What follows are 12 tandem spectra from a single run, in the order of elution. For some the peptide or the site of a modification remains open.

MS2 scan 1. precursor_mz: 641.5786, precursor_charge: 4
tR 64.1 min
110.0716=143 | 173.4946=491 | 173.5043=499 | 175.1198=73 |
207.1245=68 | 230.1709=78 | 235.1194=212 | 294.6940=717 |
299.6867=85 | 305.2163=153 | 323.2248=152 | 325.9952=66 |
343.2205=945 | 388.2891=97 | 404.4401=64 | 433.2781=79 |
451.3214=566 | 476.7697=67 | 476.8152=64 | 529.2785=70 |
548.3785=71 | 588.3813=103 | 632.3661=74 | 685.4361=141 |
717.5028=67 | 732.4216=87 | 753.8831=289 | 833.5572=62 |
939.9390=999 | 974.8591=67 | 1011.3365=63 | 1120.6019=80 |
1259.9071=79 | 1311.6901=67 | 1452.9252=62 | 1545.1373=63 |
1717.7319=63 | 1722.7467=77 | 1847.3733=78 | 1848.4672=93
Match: [TMTpro]-QLGELC[Carbamidomethyl]TERDPC[Carbamidomethyl]DPHK[TMTpro] [very likely]
PTMs: a TMTpro tag on the N-terminus, carbamidomethylation on C6, carbamidomethylation on C12 and a TMTpro tag on K16 | Intensity explained: 62% | Bonds covered: 6 of 15 | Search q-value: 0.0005 | Protein match: CCN family member 2 (Ccn2, P29268) | Measured neutral mass: 2562.285 Da
Ion assignments: 110.07 (imm H), 207.12 (internal PH-28), 235.12 (internal PH), 294.69 (y2^2+), 305.22 (tag ion), 343.22 (y3^2+), 433.28 (b1), 451.32 (y1), 529.28 (y6^2+), 588.38 (y2), 685.44 (y3), 732.42 (b4), 753.88 (b10^2+), 939.94 (b13^2+)

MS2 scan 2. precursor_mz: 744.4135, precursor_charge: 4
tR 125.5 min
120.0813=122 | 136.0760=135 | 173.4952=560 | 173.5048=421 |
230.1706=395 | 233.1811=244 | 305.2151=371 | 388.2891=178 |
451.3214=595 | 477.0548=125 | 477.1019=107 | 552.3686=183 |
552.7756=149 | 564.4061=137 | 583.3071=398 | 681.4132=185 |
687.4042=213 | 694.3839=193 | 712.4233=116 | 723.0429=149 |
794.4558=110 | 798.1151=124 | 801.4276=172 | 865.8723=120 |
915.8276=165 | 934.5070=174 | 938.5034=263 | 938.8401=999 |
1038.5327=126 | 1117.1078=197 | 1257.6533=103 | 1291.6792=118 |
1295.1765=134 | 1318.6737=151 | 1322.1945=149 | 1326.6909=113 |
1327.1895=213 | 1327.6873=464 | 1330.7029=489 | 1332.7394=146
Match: [TMTpro]-YDGK[TMTpro]WEVDEMK[TMTpro]ETK[TMTpro] [very likely]
PTMs: a TMTpro tag on the N-terminus, a TMTpro tag on K4, a TMTpro tag on K11 and a TMTpro tag on K14 | Intensity explained: 28% | Bonds covered: 6 of 13 | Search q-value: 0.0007 | Protein match: Calnexin (Canx, P35564) | Measured neutral mass: 2973.625 Da
Ion assignments: 136.08 (imm Y), 305.22 (tag ion), 451.32 (y1), 552.37 (y2), 583.31 (b2), 681.41 (y3), 687.40 (y6^2+), 694.38 (b6^2+), 794.46 (y8^2+), 798.12 (y12^3+), 801.43 (b8^2+)

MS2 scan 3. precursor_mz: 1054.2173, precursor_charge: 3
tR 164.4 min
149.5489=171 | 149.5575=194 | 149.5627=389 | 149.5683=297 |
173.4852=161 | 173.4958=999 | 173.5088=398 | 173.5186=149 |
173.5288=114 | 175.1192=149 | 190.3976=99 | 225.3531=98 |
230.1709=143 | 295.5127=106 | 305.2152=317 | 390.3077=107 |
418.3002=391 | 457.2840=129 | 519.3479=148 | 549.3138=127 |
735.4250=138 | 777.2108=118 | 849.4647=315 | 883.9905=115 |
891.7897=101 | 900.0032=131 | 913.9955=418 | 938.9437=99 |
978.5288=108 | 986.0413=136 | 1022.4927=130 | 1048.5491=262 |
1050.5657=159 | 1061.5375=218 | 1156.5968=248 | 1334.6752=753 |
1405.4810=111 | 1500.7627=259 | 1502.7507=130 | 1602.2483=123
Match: [TMTpro]-ITSENPDEGFK[TMTpro]PSSGTVQELNFR [very likely]
PTMs: a TMTpro tag on the N-terminus and a TMTpro tag on K11 | Intensity explained: 47% | Bonds covered: 10 of 22 | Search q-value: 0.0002 | Measured neutral mass: 3159.630 Da
Ion assignments: 175.12 (y1), 305.22 (tag ion), 390.31 (a1), 418.30 (b1), 519.35 (b2), 549.31 (y4), 735.43 (b4), 849.46 (b5), 883.99 (y13^2+), 914.00 (b11^2+), 978.53 (internal PDEGFK[TMTpro]), 986.04 (y15^2+), 1048.55 (precursor-17^3+), 1050.57 (y16^2+), 1061.54 (b7), 1156.60 (y18^2+), 1334.68 (y12)

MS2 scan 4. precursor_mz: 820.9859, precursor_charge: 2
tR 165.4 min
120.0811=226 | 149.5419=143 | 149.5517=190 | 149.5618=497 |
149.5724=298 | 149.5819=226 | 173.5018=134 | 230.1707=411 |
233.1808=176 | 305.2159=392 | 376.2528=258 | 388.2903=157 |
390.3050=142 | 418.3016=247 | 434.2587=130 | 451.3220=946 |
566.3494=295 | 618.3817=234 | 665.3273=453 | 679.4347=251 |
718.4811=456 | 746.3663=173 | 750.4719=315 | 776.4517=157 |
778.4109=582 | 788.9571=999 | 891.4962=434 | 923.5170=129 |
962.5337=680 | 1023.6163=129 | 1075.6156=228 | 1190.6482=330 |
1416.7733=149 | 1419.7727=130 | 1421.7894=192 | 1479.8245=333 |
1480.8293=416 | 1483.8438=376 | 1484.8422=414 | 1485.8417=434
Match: [TMTpro]-AC[Carbamidomethyl]ELLAIDK[TMTpro] [very likely]
PTMs: a TMTpro tag on the N-terminus, carbamidomethylation on C2 and a TMTpro tag on K9 | Intensity explained: 40% | Bonds covered: 7 of 8 | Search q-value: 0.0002 | Protein match: DNA fragmentation factor subunit alpha (Dffa, O54786) | Measured neutral mass: 1639.957 Da
Ion assignments: 305.22 (tag ion), 376.25 (b1), 451.32 (y1), 566.35 (y2), 665.33 (b3), 679.43 (y3), 750.47 (y4), 778.41 (b4), 891.50 (b5), 962.53 (b6), 1075.62 (b7), 1190.65 (b8)

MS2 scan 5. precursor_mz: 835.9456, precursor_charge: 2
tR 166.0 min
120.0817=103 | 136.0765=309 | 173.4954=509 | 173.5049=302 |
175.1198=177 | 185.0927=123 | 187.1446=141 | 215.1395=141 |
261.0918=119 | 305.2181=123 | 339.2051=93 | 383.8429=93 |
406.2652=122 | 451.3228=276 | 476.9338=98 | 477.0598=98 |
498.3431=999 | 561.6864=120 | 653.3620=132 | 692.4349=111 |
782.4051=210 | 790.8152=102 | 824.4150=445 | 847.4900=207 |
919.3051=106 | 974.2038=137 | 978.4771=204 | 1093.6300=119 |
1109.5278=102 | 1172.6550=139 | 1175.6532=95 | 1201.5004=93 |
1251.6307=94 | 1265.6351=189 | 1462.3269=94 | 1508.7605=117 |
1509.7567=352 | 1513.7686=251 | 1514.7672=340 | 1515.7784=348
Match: [TMTpro]-TIVNDVFQGSMR [very likely]
PTMs: a TMTpro tag on the N-terminus | Intensity explained: 19% | Bonds covered: 4 of 11 | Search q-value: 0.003 | Protein match: Ubiquitin carboxyl-terminal hydrolase 39 (Usp39, Q3TIX9) | Measured neutral mass: 1669.877 Da
Ion assignments: 120.08 (imm F), 175.12 (y1), 305.22 (tag ion), 406.27 (b1), 824.42 (y7), 847.49 (b5), 1093.63 (b7), 1265.64 (y11)

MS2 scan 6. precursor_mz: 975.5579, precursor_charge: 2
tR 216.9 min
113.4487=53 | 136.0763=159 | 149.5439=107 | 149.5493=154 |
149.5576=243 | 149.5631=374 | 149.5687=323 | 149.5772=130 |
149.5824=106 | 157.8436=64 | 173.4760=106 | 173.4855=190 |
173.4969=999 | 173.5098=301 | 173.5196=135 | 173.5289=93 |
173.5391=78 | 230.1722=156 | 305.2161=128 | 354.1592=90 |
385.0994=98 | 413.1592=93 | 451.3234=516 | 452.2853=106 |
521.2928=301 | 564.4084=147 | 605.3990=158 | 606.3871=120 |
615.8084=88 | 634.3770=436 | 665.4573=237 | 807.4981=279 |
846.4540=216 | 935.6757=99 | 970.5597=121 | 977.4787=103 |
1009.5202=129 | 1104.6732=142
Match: [TMTpro]-SELPDYYLTIK[TMTpro] [near certain]
PTMs: a TMTpro tag on the N-terminus and a TMTpro tag on K11 | Intensity explained: 34% | Bonds covered: 7 of 10 | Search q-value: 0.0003 | Protein match: Protein polybromo-1 (Pbrm1, Q8BSQ9) | Measured neutral mass: 1949.101 Da
Ion assignments: 136.08 (imm Y), 305.22 (tag ion), 451.32 (y1), 521.29 (b2), 564.41 (y2), 606.39 (a3), 634.38 (b3), 665.46 (y3), 846.45 (b5), 1009.52 (b6), 1104.67 (y6)

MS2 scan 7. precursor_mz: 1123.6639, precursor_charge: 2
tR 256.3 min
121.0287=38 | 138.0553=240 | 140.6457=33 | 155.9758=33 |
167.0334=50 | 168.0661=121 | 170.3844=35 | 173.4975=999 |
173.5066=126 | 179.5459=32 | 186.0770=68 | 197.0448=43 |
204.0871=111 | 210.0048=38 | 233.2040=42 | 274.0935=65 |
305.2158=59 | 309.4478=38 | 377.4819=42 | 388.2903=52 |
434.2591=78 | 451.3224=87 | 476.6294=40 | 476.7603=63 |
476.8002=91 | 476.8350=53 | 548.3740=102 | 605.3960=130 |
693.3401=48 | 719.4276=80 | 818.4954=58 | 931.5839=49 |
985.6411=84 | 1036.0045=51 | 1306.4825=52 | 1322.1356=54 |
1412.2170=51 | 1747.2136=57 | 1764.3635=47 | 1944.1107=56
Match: [TMTpro]-ELATVLSDQPGLLGPK[TMTpro] [near certain]
PTMs: a TMTpro tag on the N-terminus and a TMTpro tag on K16 | Intensity explained: 20% | Bonds covered: 8 of 15 | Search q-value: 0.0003 | Protein match: Nck-associated protein 1 (Nckap1, P28660) | Measured neutral mass: 2245.313 Da
Ion assignments: 305.22 (tag ion), 434.26 (b1), 451.32 (y1), 548.37 (y2), 605.40 (y3), 719.43 (b4), 818.50 (b5), 931.58 (b6), 985.64 (y7)

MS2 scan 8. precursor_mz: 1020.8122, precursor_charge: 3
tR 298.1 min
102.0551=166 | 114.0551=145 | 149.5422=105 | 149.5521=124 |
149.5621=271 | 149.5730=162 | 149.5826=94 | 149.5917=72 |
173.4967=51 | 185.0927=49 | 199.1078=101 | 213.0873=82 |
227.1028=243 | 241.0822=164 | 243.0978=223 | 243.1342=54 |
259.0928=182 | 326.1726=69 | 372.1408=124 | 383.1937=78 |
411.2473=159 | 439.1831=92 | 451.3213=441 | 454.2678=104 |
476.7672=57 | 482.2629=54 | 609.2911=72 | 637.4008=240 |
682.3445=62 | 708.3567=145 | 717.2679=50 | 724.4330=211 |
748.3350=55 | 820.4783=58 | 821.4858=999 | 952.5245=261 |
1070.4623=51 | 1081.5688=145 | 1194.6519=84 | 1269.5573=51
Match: [Acetyl]-AEEPEPDLGVAEGSEDQALEMPSWK[TMTpro] [very likely]
PTMs: acetylation on the N-terminus and a TMTpro tag on K25 | Intensity explained: 76% | Bonds covered: 10 of 24 | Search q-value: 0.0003 | Protein match: Heme-binding protein 2 (Hebp2, Q9WU63) | Measured neutral mass: 3059.415 Da
Ion assignments: 102.06 (imm E), 114.06 (b1), 185.09 (internal PS), 199.11 (internal EP-28), 213.09 (internal PD), 227.10 (internal EP), 241.08 (internal EE-18), 243.10 (b2), 243.13 (internal LE), 259.09 (internal EE), 326.17 (internal PDL), 372.14 (b3), 383.19 (internal PDLG), 411.25 (y4^2+), 439.18 (internal PEPD), 451.32 (y1), 476.77 (y5^2+), 482.26 (internal PDLGV), 609.29 (internal PEPDLG), 637.40 (y2), 724.43 (y3), 821.49 (y4), 952.52 (y5), 1081.57 (y6), 1194.65 (y7)

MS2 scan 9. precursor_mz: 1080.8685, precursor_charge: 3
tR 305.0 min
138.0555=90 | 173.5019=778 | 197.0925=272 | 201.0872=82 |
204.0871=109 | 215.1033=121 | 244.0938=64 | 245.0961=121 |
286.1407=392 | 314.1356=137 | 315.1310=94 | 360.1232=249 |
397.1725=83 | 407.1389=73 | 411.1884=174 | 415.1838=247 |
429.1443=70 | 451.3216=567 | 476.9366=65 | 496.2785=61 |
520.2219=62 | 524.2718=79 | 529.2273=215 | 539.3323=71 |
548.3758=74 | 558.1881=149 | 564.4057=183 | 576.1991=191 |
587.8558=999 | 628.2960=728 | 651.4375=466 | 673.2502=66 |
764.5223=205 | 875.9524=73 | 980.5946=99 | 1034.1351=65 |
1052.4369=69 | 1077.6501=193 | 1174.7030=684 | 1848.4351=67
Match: [Acetyl]-TAAENVC[Carbamidomethyl]YTLINVPM[Oxidation]DSEPPSEISLK[TMTpro] [near certain]
PTMs: acetylation on the N-terminus, carbamidomethylation on C7, oxidation on M15 and a TMTpro tag on K26 | Intensity explained: 80% | Bonds covered: 13 of 25 | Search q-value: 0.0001 | Protein match: Coatomer subunit beta (Copb1, Q9JIF7) | Measured neutral mass: 3239.584 Da
Ion assignments: 197.09 (b2-18), 201.09 (internal AE), 215.10 (b2), 244.09 (internal EN), 245.10 (internal PM[Oxidation]), 286.14 (b3), 314.14 (internal SEP), 315.13 (internal AEN), 360.12 (internal PM[Oxidation]D), 397.17 (b4-18), 411.19 (internal SEPP), 415.18 (b4), 451.32 (y1), 524.27 (internal PPSEI), 529.23 (b5), 539.33 (y7^2+), 564.41 (y2), 576.20 (internal PM[Oxidation]DSE), 587.86 (y8^2+), 628.30 (b6), 651.44 (y3), 673.25 (internal PM[Oxidation]DSEP), 764.52 (y4), 980.59 (y6), 1052.44 (b9), 1077.65 (y7), 1174.70 (y8)

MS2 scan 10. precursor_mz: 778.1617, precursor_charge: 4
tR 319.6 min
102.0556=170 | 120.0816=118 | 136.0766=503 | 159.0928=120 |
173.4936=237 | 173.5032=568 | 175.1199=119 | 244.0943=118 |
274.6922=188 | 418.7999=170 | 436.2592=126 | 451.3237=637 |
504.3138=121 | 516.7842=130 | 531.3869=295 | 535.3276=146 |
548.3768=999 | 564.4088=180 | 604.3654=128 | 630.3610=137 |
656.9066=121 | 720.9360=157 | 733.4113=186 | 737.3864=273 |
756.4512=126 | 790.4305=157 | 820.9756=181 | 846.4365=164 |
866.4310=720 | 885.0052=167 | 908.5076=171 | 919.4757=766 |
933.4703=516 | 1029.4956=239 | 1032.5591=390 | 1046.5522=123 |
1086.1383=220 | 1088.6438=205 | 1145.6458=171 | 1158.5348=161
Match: [TMTpro]-AVEEGELLQDAVGEAWSLGSSEPK[TMTpro] [very likely]
PTMs: a TMTpro tag on the N-terminus and a TMTpro tag on K24 | Intensity explained: 39% | Bonds covered: 9 of 23 | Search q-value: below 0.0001 | Protein match: Nestin (Nes, Q6P5H2) | Measured neutral mass: 3108.618 Da
Ion assignments: 102.06 (imm E), 159.09 (imm W), 274.69 (y2^2+), 451.32 (y1), 548.38 (y2), 604.37 (b3), 733.41 (b4), 790.43 (b5), 908.51 (y6), 919.48 (b6), 1032.56 (b7), 1145.65 (b8)

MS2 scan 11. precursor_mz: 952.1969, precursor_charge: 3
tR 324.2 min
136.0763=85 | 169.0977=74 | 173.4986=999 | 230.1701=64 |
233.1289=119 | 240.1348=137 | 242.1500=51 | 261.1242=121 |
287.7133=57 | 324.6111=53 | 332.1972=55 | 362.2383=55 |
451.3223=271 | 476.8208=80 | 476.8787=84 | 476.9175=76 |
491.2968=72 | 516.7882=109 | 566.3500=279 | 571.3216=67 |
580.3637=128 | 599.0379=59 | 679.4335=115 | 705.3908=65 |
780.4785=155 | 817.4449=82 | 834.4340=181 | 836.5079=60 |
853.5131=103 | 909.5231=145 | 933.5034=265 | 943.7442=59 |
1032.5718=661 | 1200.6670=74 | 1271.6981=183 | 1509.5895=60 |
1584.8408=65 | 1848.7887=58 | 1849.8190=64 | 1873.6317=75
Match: [TMTpro]-WVDEVVPAAPYVTTLETLDK[TMTpro] [near certain]
PTMs: a TMTpro tag on the N-terminus and a TMTpro tag on K20 | Intensity explained: 54% | Bonds covered: 12 of 19 | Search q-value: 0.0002 | Measured neutral mass: 2853.569 Da
Ion assignments: 136.08 (imm Y), 169.10 (internal PA), 233.13 (internal PY-28), 240.13 (internal PAA), 261.12 (internal PY), 451.32 (y1), 491.30 (b1), 566.35 (y2), 679.43 (y3), 705.39 (b3), 780.48 (y4), 834.43 (b4), 909.52 (y5), 933.50 (b5), 1032.57 (b6), 1200.67 (b8), 1271.70 (b9)

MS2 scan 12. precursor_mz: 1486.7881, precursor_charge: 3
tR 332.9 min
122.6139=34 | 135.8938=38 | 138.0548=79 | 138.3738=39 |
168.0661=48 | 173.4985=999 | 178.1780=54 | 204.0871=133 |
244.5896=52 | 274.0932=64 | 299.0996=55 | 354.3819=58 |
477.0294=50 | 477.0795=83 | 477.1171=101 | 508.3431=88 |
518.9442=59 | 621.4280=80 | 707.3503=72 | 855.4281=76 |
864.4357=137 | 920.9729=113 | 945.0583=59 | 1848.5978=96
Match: [TMTpro]-MIHTPDADLDVTNILQADEPTTLATNTLDLNSVLGK[TMTpro] [toss-up]
Measured neutral mass: 4457.342 Da
Ion assignments: 508.34 (y2), 621.43 (y3), 707.35 (b10^2+), 855.43 (b13-18^2+), 864.44 (b13^2+), 920.97 (b14^2+)

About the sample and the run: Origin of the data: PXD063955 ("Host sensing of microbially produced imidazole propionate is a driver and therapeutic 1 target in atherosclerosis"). The sample was sourced from Mus musculus. Peptides were produced with trypsin as the protease. Fragmentation: HCD; instrument: Orbitrap Fusion.